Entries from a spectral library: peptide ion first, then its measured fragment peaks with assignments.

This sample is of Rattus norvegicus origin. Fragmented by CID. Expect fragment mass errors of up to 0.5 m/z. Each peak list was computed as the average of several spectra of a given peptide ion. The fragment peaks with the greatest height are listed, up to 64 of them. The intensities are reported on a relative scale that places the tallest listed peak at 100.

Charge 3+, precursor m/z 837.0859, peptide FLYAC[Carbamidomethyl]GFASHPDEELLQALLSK
136.10 1 Imm-Y
207.13 2
233.20 22 a2
234.20 3
235.13 2
261.20 17 b2
347.30 3 y3
379.27 3
382.20 2
395.17 2
424.27 8 b3
460.40 2 y4
467.30 1
495.33 3 b4
500.27 2
531.43 3 y5
599.33 1
627.37 1
655.40 1 b5
659.47 3 y6
660.37 2
678.47 3 y12^2
731.33 3
738.00 2
746.97 4 y13^2
772.60 3 y7
778.43 4
790.50 4 y14^2
813.97 3
826.07 8 y15^2
866.43 2
894.50 6
899.57 7 y16^2
919.03 2 y17-H2O^2
928.10 35 y17^2
952.57 1
1008.13 53 y18^2
1043.67 61 y19^2
1125.13 100 y20^2
1143.77 2 y10
1181.77 4 y21^2
1355.87 20 y12
1492.93 2 y13
1651.07 1
Match confidence: very high

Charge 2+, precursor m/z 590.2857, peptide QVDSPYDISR
175.10 8 y1
182.13 10
183.13 13
185.07 1
200.13 14 a2
203.07 3
210.13 8 b2-H2O
211.13 10 b2-NH3
228.13 4 b2
233.13 3
245.17 2 y2-NH3
253.17 1
254.17 1
261.13 1
262.17 9 y2
282.13 1
307.13 19
325.17 10 b3-H2O
326.13 11 b3-NH3
343.23 2 b3
367.17 3
368.17 1
375.23 23 y3
375.70 33 y6^2
376.17 7
384.20 1
385.20 4
394.17 3
395.17 6
412.23 6 b4-H2O
413.17 9 b4-NH3
419.20 5 y7^2
446.20 1
464.23 3
467.73 3 y8-H2O^2
472.27 1 y4-H2O
482.23 1
490.27 19 y4
492.23 4
572.27 10
581.33 91 precursor-H2O^2
653.33 23 y5
673.37 2 b6-NH3
732.37 4 y6-H2O
733.43 2
750.40 98 y6
787.33 11 b7-H2O
819.40 3 y7-H2O
837.43 52 y7
952.47 100 y8
962.43 1
1051.53 6 y9
Match confidence: very high

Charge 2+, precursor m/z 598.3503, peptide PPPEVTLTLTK
126.07 2
147.13 2 y1
167.13 1 a2
169.13 2
195.13 4 b2
199.13 2
227.13 3
248.17 4 y2
298.20 2
326.07 2
340.23 2
409.27 3
411.27 1
421.27 3 b4
423.27 2
501.33 25 y9^2
503.30 3 b5-NH3
512.37 1
520.30 4 b5
540.87 4 y10-H2O^2
549.87 100 y10^2
563.33 9
576.37 1
589.40 3 precursor-H2O^2
605.40 1
641.40 2
676.50 6 y6
738.47 2
775.57 10 y7
786.50 6
817.50 5 b8-H2O
904.60 5 y8
1001.67 57 y9
1098.70 11 y10
Match confidence: very high

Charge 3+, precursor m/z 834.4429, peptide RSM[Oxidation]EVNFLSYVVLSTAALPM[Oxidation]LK
136.10 3 Imm-Y
199.17 2
245.13 5
260.20 3 y2
263.17 2
330.20 2
350.17 3
358.20 5
362.23 2
407.27 3 y3
421.77 2
426.23 2
440.30 22
440.73 6 b7^2
444.27 3
449.27 3
483.23 3
486.33 4 y4-H2O
497.27 10 b8^2
504.33 94 y4
506.30 4
520.27 2 b4
531.80 22
540.80 9 b9^2
553.40 6
556.80 7
562.37 3
599.33 9 y5-H2O
608.33 5
613.33 80
617.40 28 y5
622.33 20 b10^2
624.47 10
657.87 10
663.37 9
671.87 100 b11^2
688.47 46 y6
695.50 10
707.43 7
721.40 80 b12^2
733.37 9 b6
759.50 36 y7
777.97 36 b13^2
796.53 9
821.47 14 b14^2
853.97 11
860.57 31 y8
880.47 16 b7
883.57 17
894.53 11
898.53 21 b16-H2O^2
911.57 13
929.60 7 y9-H2O
947.57 57 y9
993.53 20 b8
1024.63 6
1060.67 30 y10
1062.57 43 b9-H2O
1080.53 19 b9
1095.70 6
1159.73 18 y11
1243.60 32 b10
1342.73 25 b11
1441.80 17 b12
Match confidence: very high

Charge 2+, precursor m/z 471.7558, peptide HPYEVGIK
147.13 29 y1
169.10 8
175.13 8
191.13 7
217.13 13 b2-H2O
233.13 26
234.17 7
235.13 58 b2
236.13 6
258.17 16
260.20 16 y2
261.13 42
276.17 12
277.13 7
286.13 9
290.17 9
293.13 13
308.17 7
317.23 36 y3
318.17 12
336.17 8
338.13 14
344.17 25
362.17 7
380.17 100 b3-H2O
381.13 31 b3-H2O M+1
390.13 70
392.23 14
398.17 10 b3
403.23 12 y7^2
411.23 10
416.27 60 y4
420.23 7
447.23 7
449.23 17
455.23 10
462.73 30 precursor-H2O^2
481.27 9
489.27 27
501.23 8
509.20 25 b4-H2O
518.27 24
524.30 8
527.27 31 b4
528.27 15
542.33 9
545.33 31 y5
546.27 60
580.33 12
590.33 11
613.33 12
627.33 12
637.23 13
659.37 17
665.30 63 b6-H2O
672.43 9
683.37 29 b6
684.37 8 b6 M+1
692.43 9
698.33 67
708.37 43 y6
750.47 43
768.37 8
805.47 83 y7
Match confidence: very high